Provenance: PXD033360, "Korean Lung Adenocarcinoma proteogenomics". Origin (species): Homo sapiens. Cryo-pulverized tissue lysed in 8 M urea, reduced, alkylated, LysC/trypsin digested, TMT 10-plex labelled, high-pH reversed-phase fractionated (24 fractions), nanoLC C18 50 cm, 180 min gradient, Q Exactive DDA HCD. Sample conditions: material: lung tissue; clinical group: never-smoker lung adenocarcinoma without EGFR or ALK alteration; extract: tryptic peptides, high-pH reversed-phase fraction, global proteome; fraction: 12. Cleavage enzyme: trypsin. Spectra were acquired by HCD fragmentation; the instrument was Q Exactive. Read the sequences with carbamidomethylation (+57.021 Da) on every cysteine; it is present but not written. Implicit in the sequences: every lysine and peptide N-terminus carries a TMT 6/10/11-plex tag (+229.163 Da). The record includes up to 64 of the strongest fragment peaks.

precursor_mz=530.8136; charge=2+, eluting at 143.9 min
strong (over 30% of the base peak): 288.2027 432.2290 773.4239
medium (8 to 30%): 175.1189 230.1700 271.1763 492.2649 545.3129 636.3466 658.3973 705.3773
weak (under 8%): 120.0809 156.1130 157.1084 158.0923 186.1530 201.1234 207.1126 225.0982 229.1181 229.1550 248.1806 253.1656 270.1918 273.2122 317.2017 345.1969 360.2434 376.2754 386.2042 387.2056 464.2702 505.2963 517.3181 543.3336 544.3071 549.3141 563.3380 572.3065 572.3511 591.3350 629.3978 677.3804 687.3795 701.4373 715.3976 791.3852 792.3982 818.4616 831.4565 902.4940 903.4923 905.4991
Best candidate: SDILDLR
P(correct): 0.75
Close rivals: SDIIDLR, probability 0.20
Labelled peaks, taking the likeliest candidate: 288.2027 [y2]; 773.4239 [b5]; 432.2290 [b2]; 175.1189 [y1]; 230.1700 [whole tag]; 545.3129 [b3]; 271.1763 [y2-NH3]; 658.3973 [b4]; 158.0923 [y1-NH3]; 629.3978 [y5]; 201.1234 [internal DI-CO]; 317.2017 [b1]; 517.3181 [a3]; 229.1181 [internal DI]; 157.1084 [y1-H2O]; 270.1918 [y2-H2O]; 386.2042 [y3-NH3]